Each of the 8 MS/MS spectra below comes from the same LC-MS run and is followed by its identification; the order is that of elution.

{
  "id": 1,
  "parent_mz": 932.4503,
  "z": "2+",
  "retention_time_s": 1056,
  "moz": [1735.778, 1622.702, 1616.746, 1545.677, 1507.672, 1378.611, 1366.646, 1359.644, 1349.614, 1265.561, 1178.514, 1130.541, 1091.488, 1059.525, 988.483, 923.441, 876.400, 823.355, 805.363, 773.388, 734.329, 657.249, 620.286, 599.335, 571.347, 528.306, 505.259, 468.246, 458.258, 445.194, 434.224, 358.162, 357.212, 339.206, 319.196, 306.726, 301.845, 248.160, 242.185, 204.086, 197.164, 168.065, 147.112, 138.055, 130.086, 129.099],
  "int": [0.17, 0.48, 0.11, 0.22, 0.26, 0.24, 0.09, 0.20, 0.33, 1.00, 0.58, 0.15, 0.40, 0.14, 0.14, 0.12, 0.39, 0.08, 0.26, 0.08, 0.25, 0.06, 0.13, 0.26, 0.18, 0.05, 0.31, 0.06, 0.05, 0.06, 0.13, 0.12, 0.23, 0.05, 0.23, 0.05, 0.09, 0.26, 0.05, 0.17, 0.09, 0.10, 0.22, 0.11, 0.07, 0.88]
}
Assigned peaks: 147.112 (y1); 248.160 (y2); 319.196 (y3); 434.224 (y4); 505.259 (y5); 620.286 (y6); 734.329 (y7); 805.363 (y8); 876.400 (y9); 1091.488 (y11); 1178.514 (y12); 1265.561 (y13); 1378.611 (y14); 1507.672 (y15); 1622.702 (y16); 1735.778 (y17); 242.185 (b2); 357.212 (b3); 599.335 (b5); 773.388 (b7); 988.483 (b9); 1059.525 (b10); 1130.541 (b11); 1359.644 (b13); 1545.677 (b15); 1616.746 (b16); 130.086 (y1-NH3); 339.206 (b3-H2O); 468.246 (b4-H2O); 923.441 (parent-H2O²⁺)
Suggested sequence: KIDELSSSQAANDADATK
P(correct): 99%
Modified residues: none | Error: +0.2 ppm | Cleavages seen: 16 of 17 | Measured neutral mass: 1862.886 Da

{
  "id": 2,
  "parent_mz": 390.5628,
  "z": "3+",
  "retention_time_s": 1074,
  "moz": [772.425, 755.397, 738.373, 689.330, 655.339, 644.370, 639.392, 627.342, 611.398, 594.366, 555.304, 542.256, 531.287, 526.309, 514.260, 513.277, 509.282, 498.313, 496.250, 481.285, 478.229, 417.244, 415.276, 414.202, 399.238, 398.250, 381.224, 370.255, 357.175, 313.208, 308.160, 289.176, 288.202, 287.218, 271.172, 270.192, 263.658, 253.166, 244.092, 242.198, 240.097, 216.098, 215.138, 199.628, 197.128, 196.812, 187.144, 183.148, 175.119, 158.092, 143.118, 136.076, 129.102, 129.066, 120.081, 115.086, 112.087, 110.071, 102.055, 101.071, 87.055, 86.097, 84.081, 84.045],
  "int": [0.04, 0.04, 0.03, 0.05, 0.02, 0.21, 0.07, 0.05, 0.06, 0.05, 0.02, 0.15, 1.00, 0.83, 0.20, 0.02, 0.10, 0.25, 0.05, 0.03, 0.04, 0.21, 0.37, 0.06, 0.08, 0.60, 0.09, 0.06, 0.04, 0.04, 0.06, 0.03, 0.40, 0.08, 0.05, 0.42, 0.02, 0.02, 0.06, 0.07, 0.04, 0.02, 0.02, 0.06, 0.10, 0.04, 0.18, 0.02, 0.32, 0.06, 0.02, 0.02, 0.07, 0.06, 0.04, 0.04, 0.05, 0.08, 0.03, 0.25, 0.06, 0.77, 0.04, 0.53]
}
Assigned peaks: 175.119 (y1); 288.202 (y2); 417.244 (y3); 531.287 (y4); 644.370 (y5); 772.425 (y6); 270.192 (b2); 398.250 (b3); 199.628 (b3²⁺); 526.309 (b4); 263.658 (b4²⁺); 639.392 (b5); 158.092 (y1-NH3); 399.238 (y3-H2O); 513.277 (y4-H2O); 514.260 (y4-NH3); 627.342 (y5-NH3); 755.397 (y6-NH3); 253.166 (b2-NH3); 381.224 (b3-NH3); 509.282 (b4-NH3); 242.198 (a2); 370.255 (a3); 498.313 (a4); 611.398 (a5); 216.098 (int(NE-CO)); 244.092 (int(NE)); 357.175 (int(LNE)); 84.045 (imm(E-H2O)); 86.097 (imm(L/I)); 87.055 (imm(N)); 101.071 (imm(Q)); 102.055 (imm(E)); 112.087 (imm(R-NH3))
Suggested sequence: RLQQLNELR
P(correct): 99%
Modified residues: none | Error: -0.9 ppm | Cleavages seen: 7 of 8 | Measured neutral mass: 1168.667 Da

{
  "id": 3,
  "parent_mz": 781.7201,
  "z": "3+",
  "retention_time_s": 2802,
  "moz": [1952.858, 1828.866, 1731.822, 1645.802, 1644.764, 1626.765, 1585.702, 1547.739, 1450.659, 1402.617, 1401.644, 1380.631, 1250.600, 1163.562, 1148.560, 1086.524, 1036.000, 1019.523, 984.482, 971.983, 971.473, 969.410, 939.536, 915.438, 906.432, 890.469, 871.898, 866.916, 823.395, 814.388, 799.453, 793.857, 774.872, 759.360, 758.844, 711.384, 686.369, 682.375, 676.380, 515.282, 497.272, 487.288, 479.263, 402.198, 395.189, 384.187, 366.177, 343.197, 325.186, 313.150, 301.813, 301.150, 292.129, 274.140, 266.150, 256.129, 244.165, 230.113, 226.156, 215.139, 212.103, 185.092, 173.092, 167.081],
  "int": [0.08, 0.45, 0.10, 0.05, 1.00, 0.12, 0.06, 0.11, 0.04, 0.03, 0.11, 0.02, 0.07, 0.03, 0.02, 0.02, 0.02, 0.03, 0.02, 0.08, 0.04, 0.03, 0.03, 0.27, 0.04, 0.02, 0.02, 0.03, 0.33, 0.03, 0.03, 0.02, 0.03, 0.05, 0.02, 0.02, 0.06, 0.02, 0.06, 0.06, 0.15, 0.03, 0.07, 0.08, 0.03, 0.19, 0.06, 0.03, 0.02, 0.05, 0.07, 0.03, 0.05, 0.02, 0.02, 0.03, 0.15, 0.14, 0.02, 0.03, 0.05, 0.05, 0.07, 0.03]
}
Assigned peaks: 244.165 (y2); 676.380 (y5); 890.469 (y7); 1019.523 (y8); 1163.562 (y10); 1250.600 (y11); 1450.659 (y13); 1547.739 (y14); 1644.764 (y15); 1731.822 (y16); 1828.866 (y17); 971.473 (y18²⁺); 173.092 (b2); 274.140 (b3); 402.198 (b5); 515.282 (b6); 226.156 (y2-H2O); 1626.765 (y15-H2O); 814.388 (y15-NH3²⁺); 906.432 (y17-NH3²⁺); 256.129 (b3-H2O); 313.150 (b4-H2O); 384.187 (b5-H2O); 497.272 (b6-H2O); 487.288 (a6); 167.081 (int(PS-H2O)); 185.092 (int(PS)); 212.103 (int(ATG-H2O)); 230.113 (int(ATG)); 266.150 (int(PPA)); 301.150 (int(ATGA)); 343.197 (int(TGAL)); 395.189 (int(PPAE)); 971.983 (y18²⁺ isotope)
Suggested sequence: TATGALPSPPAESGSEVDRFEPK
P(correct): 99%
Modified residues: none | Error: -0.2 ppm | Cleavages seen: 14 of 22 | Measured neutral mass: 2342.138 Da

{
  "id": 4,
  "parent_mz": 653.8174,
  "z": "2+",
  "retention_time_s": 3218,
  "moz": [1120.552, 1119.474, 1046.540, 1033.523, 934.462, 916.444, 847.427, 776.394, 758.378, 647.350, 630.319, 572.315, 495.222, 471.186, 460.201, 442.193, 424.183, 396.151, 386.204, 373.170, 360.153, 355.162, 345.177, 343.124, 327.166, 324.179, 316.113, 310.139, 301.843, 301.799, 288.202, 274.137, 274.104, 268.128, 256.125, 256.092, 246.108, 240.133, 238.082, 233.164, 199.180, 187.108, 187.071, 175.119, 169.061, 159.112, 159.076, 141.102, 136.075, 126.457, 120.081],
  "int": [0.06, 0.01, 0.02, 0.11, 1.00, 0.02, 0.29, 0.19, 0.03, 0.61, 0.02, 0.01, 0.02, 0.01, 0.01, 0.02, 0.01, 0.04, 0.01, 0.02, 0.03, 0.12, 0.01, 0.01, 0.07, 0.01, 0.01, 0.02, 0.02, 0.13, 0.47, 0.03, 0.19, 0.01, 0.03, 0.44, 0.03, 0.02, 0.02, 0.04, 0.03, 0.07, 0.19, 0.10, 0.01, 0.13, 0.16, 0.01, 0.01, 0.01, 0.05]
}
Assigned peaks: 175.119 (y1); 288.202 (y2); 647.350 (y5); 776.394 (y6); 847.427 (y7); 934.462 (y8); 1033.523 (y9); 1120.552 (y10); 187.071 (b2); 274.104 (b3); 373.170 (b4); 460.201 (b5); 386.204 (y3-NH3); 630.319 (y5-NH3); 758.378 (y6-H2O); 916.444 (y8-H2O); 169.061 (b2-H2O); 256.092 (b3-H2O); 355.162 (b4-H2O); 442.193 (b5-H2O); 159.076 (a2); 246.108 (a3); 345.177 (a4); 159.112 (int(SV-CO)); 187.108 (int(SV)); 274.137 (int(SVS)); 360.153 (int(PFD)); 120.081 (imm(F))
Suggested sequence: DASVSAEPFDIR
P(correct): 99%
Modified residues: none | Error: +0.1 ppm | Cleavages seen: 8 of 11 | Measured neutral mass: 1305.620 Da

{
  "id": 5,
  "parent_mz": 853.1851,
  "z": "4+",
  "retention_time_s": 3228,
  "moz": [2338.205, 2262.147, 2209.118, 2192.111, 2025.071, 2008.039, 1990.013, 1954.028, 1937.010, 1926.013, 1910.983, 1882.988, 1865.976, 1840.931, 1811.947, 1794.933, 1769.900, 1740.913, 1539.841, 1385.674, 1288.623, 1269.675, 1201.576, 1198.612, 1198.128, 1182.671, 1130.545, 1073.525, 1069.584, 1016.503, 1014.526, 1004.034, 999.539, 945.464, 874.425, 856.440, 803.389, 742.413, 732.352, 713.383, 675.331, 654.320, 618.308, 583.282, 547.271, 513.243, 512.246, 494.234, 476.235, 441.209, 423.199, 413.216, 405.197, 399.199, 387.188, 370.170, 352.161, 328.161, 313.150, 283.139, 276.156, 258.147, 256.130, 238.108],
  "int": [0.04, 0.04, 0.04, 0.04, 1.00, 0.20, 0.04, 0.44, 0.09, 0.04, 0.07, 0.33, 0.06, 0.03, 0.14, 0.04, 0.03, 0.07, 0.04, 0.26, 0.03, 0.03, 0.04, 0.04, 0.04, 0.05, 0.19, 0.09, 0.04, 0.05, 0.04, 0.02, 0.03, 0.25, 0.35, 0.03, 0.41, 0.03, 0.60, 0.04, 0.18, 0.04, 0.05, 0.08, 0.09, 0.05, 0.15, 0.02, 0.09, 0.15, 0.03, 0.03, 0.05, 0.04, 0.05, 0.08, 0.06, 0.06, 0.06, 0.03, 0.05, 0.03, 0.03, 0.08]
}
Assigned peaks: 276.156 (y2); 405.197 (y3); 476.235 (y4); 547.271 (y5); 618.308 (y6); 675.331 (y7); 732.352 (y8); 803.389 (y9); 874.425 (y10); 945.464 (y11); 1016.503 (y12); 1073.525 (y13); 1130.545 (y14); 1201.576 (y15); 1288.623 (y16); 1385.674 (y17); 713.383 (b7); 1069.584 (b10); 1182.671 (b11); 1539.841 (b15); 1740.913 (b18); 1811.947 (b19); 1882.988 (b20); 1954.028 (b21); 2025.071 (b22); 258.147 (y2-H2O); 387.188 (y3-H2O); 1794.933 (b19-NH3); 1865.976 (b20-NH3); 1937.010 (b21-NH3); 2008.039 (b22-NH3); 1004.034 (b22-H2O²⁺); 2192.111 (b24-NH3); 256.130 (int(APS)); 313.150 (int(PSAG)); 370.170 (int(PSAGG)); 441.209 (int(PSAGGA))
Suggested sequence: ALEGKDVKDLLSNVGSGGAAAAPSAGGAAAAGGAAAEEK
P(correct): 99%
Modified residues: none | Error: -0.2 ppm | Cleavages seen: 24 of 38 | Measured neutral mass: 3408.711 Da

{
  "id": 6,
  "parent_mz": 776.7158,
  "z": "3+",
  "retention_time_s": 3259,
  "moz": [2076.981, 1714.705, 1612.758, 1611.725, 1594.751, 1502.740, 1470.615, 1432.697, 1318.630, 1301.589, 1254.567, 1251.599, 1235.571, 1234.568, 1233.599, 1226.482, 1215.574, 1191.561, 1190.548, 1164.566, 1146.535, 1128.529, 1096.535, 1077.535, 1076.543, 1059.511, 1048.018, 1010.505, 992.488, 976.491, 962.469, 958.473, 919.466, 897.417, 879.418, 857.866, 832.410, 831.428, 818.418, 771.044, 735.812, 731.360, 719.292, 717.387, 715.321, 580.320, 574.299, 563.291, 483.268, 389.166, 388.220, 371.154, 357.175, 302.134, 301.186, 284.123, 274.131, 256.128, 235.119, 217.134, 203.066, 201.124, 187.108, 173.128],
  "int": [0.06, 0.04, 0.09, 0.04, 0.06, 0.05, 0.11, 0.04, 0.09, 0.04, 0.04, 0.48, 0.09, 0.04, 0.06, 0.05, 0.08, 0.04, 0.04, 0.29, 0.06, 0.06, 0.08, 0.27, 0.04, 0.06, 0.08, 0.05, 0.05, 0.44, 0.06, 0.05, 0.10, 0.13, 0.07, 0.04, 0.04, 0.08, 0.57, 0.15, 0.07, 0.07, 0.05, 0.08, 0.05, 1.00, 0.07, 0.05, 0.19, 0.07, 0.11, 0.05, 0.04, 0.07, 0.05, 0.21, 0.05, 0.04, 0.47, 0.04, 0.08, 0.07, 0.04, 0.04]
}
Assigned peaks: 483.268 (y4); 580.320 (y5); 717.387 (y6); 831.428 (y7); 962.469 (y8); 1318.630 (y11); 1502.740 (y13); 235.119 (b2); 897.417 (b8); 1010.505 (b9); 563.291 (y5-NH3); 1301.589 (y11-NH3); 2076.981 (y18-NH3); 879.418 (b8-H2O); 992.488 (b9-H2O); 1235.571 (b11-H2O); 1594.751 (b14-NH3); 771.044 (parent-NH3³⁺); 357.175 (int(IQD))
Suggested sequence: HPSFTQQAIQDLMNHPPPNR
P(correct): 90%
Modified residues: none | Error: +1.1 ppm | Cleavages seen: 9 of 19 | Measured neutral mass: 2327.126 Da
Likely also present: DSVSSTGTPFWSGPK [z=2] - 203.066 (b2); 301.186 (y3); 302.134 (b3); 388.220 (y4); 389.166 (b4); 574.299 (y5); 818.418 (y7); 919.466 (y8); 976.491 (y9); 1077.535 (y10); 1164.566 (y11); 1251.599 (y12)

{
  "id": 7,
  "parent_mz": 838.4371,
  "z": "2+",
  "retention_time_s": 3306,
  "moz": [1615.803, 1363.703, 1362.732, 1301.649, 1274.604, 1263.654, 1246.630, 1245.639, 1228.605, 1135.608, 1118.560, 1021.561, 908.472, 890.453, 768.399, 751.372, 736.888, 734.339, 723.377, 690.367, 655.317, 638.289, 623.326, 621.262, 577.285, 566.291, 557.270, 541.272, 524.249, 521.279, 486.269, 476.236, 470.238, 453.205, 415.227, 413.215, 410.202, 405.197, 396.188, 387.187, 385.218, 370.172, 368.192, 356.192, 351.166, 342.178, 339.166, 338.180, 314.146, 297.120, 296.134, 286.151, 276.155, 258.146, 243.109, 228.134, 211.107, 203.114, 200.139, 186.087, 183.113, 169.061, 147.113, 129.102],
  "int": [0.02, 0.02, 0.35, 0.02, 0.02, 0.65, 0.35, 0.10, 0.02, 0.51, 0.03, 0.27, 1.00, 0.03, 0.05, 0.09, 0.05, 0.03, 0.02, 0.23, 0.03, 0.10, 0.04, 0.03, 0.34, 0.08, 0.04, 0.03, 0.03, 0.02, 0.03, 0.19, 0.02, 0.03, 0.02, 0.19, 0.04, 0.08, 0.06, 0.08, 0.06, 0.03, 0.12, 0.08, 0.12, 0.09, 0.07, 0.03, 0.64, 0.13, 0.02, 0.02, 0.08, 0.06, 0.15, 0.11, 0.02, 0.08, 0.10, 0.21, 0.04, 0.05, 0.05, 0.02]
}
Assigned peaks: 147.113 (y1); 276.155 (y2); 405.197 (y3); 476.236 (y4); 577.285 (y5); 690.367 (y6); 908.472 (y8); 1021.561 (y9); 1135.608 (y10); 1263.654 (y11); 1362.732 (y12); 186.087 (b2); 314.146 (b3); 413.215 (b4); 541.272 (b5); 655.317 (b6); 768.399 (b7); 129.102 (y1-H2O); 258.146 (y2-H2O); 387.187 (y3-H2O); 890.453 (y8-H2O); 1118.560 (y10-NH3); 1245.639 (y11-H2O); 1246.630 (y11-NH3); 623.326 (y11-H2O²⁺); 736.888 (y13-H2O²⁺); 169.061 (b2-NH3); 296.134 (b3-H2O); 297.120 (b3-NH3); 396.188 (b4-NH3); 524.249 (b5-NH3); 638.289 (b6-NH3); 751.372 (b7-NH3); 286.151 (a3); 385.218 (a4); 200.139 (int(QV-CO)); 228.134 (int(QV)); 243.109 (int(NQ)); 342.178 (int(NQV)); 356.192 (int(QVQ)); 470.238 (int(NQVQ))
Suggested sequence: ANQVQNIAFLTAEEK
P(correct): 99%
Modified residues: none | Error: +1.2 ppm | Cleavages seen: 12 of 14 | Measured neutral mass: 1674.860 Da

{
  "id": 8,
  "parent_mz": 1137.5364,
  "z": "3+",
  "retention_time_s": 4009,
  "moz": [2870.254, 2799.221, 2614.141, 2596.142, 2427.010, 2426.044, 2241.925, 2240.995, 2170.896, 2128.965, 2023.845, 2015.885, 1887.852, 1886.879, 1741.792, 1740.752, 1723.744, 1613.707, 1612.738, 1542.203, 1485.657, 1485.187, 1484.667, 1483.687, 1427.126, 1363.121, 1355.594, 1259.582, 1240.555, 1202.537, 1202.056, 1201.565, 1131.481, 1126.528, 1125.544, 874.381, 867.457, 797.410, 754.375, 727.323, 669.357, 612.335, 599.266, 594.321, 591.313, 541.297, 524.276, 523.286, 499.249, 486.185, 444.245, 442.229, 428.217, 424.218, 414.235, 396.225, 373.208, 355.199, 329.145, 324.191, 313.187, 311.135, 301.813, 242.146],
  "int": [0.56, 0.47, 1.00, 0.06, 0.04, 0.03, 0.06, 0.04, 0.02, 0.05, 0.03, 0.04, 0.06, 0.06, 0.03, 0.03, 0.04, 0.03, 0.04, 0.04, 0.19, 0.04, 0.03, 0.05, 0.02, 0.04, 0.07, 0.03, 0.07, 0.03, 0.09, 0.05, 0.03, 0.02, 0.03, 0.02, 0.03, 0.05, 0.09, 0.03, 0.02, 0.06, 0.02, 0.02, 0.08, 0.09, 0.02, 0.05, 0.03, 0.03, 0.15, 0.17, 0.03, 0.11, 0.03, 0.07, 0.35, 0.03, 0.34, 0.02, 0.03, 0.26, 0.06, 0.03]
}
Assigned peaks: 373.208 (y3); 444.245 (y4); 591.313 (y5); 754.375 (y6); 867.457 (y7); 1125.544 (y9); 1240.555 (y10); 1355.594 (y11); 1483.687 (y12); 1612.738 (y13); 1887.852 (y15); 2015.885 (y16); 1201.565 (y20²⁺); 2614.141 (y22); 2799.221 (y24); 2870.254 (y25); 1485.187 (y26²⁺); 329.145 (b3); 442.229 (b4); 541.297 (b5); 612.335 (b6); 669.357 (b7); 797.410 (b8); 355.199 (y3-H2O); 1723.744 (y14-NH3); 2240.995 (y18-NH3); 2596.142 (y22-H2O); 1363.121 (y23-NH3²⁺); 1427.126 (y25-NH3²⁺); 311.135 (b3-H2O); 424.218 (b4-H2O); 523.286 (b5-H2O); 524.276 (b5-NH3); 594.321 (b6-H2O); 414.235 (a4); 313.187 (int(AQI)); 486.185 (int(PDSGE)); 599.266 (int(PDSGEL))
Suggested sequence: EAQIVAGQPDSGELQFQEKDDEELYFAPEK
P(correct): 99%
Modified residues: none | Error: +1.1 ppm | Cleavages seen: 19 of 29 | Measured neutral mass: 3409.587 Da

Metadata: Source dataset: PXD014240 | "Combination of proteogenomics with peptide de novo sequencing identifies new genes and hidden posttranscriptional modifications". Organism: Sordaria macrospora. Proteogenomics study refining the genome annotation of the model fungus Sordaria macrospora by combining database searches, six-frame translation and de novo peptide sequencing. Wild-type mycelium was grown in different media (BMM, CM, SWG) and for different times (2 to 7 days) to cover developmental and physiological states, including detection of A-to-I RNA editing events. Recorded for this sample: strain: R19027 (wild type); genotype: wild type; genome: PRJNA391581; material: mycelium; time: 7 days; medium: BMM liquid medium; method: trypsin digestion, pH 8. Digestion enzyme: trypsin.